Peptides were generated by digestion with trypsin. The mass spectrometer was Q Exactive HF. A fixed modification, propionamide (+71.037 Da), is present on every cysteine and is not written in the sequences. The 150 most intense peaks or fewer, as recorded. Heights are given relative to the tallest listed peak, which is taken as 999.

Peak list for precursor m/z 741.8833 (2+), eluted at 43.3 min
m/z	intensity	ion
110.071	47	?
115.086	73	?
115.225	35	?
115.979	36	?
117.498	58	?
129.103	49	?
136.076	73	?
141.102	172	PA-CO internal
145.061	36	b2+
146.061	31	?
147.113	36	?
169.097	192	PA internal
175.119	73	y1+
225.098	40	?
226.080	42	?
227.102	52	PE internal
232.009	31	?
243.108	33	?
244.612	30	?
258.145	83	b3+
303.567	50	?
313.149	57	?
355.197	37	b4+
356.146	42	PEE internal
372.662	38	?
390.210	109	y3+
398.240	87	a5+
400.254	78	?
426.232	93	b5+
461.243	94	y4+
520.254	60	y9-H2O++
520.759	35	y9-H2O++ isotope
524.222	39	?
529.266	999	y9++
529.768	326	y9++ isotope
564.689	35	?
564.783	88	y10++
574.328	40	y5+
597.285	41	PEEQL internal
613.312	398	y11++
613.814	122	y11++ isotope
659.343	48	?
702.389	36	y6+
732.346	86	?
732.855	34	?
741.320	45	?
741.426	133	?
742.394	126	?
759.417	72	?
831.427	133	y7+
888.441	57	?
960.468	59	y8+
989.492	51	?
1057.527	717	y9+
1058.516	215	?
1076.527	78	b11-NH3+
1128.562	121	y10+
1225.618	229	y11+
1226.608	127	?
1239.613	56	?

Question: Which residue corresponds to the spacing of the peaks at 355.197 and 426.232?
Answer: Observed 71.035, residue mass 71.037, matched to alanine (A).

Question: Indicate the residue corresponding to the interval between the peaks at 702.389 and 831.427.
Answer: The interval measures 129.038 and matches glutamate (E), residue mass 129.043.

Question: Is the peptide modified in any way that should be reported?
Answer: No, nothing to report.

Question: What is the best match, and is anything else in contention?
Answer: SGLPAPEEQLASQR
Conf.: near certain, 99%

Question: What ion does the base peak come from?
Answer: Ion y9++ is the peak at m/z 529.266: the last 9 residues (PEEQLASQR), charge 2+.

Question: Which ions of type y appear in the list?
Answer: y1, y3, y4, y5, y6, y7, y8, y9, y10 and y11.

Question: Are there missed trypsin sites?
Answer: No missed sites.